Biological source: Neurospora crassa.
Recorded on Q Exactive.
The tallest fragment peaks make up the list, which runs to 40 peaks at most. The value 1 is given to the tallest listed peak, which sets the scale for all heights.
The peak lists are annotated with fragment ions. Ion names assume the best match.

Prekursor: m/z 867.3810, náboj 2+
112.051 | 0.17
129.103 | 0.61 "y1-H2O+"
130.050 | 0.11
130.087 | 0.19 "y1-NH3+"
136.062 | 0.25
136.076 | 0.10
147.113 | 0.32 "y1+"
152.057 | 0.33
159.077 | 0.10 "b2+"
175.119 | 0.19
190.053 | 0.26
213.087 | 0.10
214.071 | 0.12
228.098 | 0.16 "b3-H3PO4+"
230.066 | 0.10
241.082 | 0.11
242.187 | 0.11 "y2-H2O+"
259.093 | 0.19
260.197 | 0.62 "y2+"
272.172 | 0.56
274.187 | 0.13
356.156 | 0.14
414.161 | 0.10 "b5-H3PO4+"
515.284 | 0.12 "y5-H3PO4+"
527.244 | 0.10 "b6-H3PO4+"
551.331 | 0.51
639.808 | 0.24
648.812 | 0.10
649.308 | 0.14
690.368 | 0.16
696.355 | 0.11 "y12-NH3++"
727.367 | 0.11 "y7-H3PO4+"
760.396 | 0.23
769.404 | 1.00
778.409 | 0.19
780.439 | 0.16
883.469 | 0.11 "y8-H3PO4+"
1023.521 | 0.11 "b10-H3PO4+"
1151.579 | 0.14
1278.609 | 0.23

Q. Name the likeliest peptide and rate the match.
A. TGS[+79.9663]DALKRPDS[+79.9663]ADLK
Probability: 95%